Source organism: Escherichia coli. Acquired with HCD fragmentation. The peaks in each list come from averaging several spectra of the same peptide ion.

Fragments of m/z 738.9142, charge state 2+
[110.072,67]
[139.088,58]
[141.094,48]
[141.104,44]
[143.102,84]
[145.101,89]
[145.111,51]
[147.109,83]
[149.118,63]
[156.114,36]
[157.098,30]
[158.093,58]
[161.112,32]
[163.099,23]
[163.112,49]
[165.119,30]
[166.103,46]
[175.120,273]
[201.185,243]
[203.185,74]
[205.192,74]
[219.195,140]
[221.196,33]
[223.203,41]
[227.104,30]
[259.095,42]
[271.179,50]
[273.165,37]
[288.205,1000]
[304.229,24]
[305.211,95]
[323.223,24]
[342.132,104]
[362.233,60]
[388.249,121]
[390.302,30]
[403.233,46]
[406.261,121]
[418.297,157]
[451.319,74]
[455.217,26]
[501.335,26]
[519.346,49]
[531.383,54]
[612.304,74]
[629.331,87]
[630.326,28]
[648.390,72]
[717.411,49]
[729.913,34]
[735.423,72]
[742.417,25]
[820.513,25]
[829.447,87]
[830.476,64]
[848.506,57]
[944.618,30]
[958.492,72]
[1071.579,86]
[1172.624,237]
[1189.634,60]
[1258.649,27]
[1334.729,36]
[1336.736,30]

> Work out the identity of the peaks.
y1 (175.120), y2 (288.205), y3 (403.233), y5 (629.331), y6 (742.417), y7 (829.447), y8 (958.492), y9 (1071.579), b1 (406.261), b2 (519.346), b3 (648.390), b4 (735.423), b5 (848.506), b8 (1189.634), y1-NH3 (158.093), y2-NH3 (271.179), y5-NH3 (612.304), b2-H2O (501.335), b4-H2O (717.411), a5 (820.513), p-H2O++ (729.913), internal-PE (227.104), internal-PED (342.132), internal-LPED (455.217), tag ion (305.211), y5 M+1 (630.326)

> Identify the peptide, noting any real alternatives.
(itraq8)-TIESLPEDLR (confidence 99%)

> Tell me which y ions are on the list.
y1, y2, y3, y5, y6, y7, y8 and y9.

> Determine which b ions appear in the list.
b1, b2, b3, b4, b5 and b8.

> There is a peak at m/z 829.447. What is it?
Peak m/z 829.447 -> y7: the last 7 residues (SLPEDLR), charge 1+.